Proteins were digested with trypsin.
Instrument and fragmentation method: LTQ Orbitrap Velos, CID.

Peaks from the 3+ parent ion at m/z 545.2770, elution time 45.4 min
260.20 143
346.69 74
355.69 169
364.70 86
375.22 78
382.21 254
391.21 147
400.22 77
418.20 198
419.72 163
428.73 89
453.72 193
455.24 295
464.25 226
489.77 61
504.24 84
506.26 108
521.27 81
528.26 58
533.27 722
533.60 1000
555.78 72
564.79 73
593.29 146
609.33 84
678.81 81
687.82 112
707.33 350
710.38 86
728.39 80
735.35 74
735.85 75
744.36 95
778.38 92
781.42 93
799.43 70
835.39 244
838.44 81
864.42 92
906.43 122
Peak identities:
m/z 707.33: y6
m/z 455.24: b10-H2O^2+
m/z 835.39: y8
m/z 464.25: b10^2+
m/z 418.20: y8^2+
m/z 453.72: y9^2+
m/z 355.69: b7-H2O^2+
m/z 419.72: b9-H2O^2+
m/z 391.21: b8-H2O^2+
m/z 593.29: y5
m/z 260.20: y2
m/z 906.43: y9
m/z 687.82: b14^2+
m/z 506.26: y4
m/z 744.36: b15^2+
m/z 781.42: b8-H2O
m/z 778.38: y7
m/z 428.73: b9^2+
m/z 364.70: b7^2+
m/z 710.38: b7-H2O
m/z 504.24: y10^2+
m/z 609.33: b6-H2O
m/z 521.27: b11^2+
m/z 678.81: b14-H2O^2+
m/z 838.44: b9-H2O
m/z 728.39: b7
m/z 375.22: y3
m/z 400.22: b8^2+
m/z 735.85: b15-H2O^2+ M+1
m/z 735.35: b15-H2O^2+
m/z 564.79: b12^2+
m/z 555.78: b12-H2O^2+
m/z 799.43: b8
Plausible peptides:
1. EGVKNVTAGANSMDIK (99%)
Molecular formula: C67H116N20O25S
Precursor mass error: -3.0 ppm
Intensity explained: 65%
Bond coverage: 10 of 15
Order not fixed by the main ion series: E1-V6